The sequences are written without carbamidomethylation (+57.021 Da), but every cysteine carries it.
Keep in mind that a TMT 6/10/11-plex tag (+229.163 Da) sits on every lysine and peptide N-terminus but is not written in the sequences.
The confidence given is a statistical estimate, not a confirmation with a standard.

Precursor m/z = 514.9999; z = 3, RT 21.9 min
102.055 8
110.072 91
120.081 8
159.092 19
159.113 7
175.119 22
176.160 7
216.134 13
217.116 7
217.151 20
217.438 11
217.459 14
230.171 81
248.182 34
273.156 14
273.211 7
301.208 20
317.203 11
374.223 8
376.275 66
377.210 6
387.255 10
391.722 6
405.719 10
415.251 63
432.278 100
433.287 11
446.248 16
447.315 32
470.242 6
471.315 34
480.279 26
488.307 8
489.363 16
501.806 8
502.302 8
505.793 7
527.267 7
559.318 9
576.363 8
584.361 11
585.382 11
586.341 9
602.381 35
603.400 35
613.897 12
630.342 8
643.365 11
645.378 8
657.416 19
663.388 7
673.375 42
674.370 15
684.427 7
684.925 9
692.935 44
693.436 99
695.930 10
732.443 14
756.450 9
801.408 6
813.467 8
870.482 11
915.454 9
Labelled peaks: 376.28 [y1 +K]; 585.38 [y6^2]; 613.90 [y7^2 +G]; 317.20 [b1 +S]; 374.22 [b2 +G]; 584.36 [b4 +PI]; 471.32 [b5^2 +K]; 102.06 [imm E]; 230.17 [cleaved tag]
ID: SGPIKPEK
Est. probability: 90%
Modified residues: only the fixed ones
Molecular formula: C62[13C]12H126N13[15N]3O18
Bonds covered: 5 of 7
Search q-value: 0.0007
Measured neutral mass: 1541.978 Da

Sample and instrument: Organism: Rattus norvegicus. The sample: material: adenohypophysis; multiplexed conditions: negative control and GnRH (gonadorelin) treated. Proteins were digested with trypsin. Fragmentation: HCD; instrument: Q Exactive HF.